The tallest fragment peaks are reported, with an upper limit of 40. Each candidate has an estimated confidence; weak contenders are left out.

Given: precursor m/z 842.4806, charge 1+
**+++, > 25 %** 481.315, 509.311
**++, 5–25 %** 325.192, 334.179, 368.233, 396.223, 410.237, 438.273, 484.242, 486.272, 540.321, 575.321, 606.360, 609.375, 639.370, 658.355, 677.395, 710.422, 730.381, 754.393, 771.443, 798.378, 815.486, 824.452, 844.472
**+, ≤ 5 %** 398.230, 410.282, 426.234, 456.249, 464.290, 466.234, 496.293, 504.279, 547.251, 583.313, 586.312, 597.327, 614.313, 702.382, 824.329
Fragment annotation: 325.19 [internal PVAG] | 334.18 [y3] | 368.23 [a5] | 396.22 [b5] | 438.27 [internal PVAGL] | 481.32 [a6] | 504.28 [y5] | 509.31 [b6] | 575.32 [y6] | 606.36 [b7] | 677.40 [b8] | 771.44 [y8] | 824.45 [p-H2O]
Sequences that fit: {"APVAGLPAF": 0.99}
Modifications: none
Molecular formula: C41H63N9O10
Neutral mass: 841.473 Da

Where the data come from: Biological source: Homo sapiens. The sample: material: pancreatic islets; clinical group: non-diabetic donor; treatment: none (untreated); extract: HLA class I-bound peptides (W6/32 immunoprecipitation). The samples were not digested with a protease. Run on timsTOF SCP.